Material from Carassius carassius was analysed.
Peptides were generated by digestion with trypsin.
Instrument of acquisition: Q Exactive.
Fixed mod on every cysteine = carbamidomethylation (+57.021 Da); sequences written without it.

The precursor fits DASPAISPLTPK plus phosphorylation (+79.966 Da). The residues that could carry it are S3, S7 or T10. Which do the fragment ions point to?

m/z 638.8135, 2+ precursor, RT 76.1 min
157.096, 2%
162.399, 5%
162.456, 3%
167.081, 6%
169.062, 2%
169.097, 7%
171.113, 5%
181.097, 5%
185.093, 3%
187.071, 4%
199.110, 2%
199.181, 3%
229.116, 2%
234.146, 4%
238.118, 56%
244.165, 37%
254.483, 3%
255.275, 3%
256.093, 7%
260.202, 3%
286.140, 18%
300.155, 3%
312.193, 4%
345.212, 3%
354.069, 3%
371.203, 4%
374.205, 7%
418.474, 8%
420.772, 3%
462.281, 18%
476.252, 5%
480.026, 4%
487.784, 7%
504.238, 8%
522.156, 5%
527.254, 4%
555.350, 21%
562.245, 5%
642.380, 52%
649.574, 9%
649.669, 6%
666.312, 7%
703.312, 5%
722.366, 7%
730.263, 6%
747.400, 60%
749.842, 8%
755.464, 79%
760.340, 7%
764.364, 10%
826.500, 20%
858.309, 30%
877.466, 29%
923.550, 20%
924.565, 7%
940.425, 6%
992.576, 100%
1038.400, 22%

It is on S3, making the peptide DAS[Phospho]PAISPLTPK. Compatible with y6 at 642.380, y7 at 755.464 and y8 at 826.500: S3. Not compatible: S7. For y5 at 555.350, y6 at 642.380 and y7 at 755.464, S3 gives a match and placement on T10 gives none.

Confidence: confident
Fragment ions:
244.165 y2
345.212 y3
555.350 y5
642.380 y6
755.464 y7
826.500 y8
923.550 y9
462.281 y9++
187.071 b2
354.069 b3
522.156 b5
992.576 y10-H3PO4
169.062 b2-H2O
256.093 b3-H3PO4
157.096 int. SP-CO
167.081 int. SP-H2O
169.097 int. PA
185.093 int. SP
312.193 int. PLT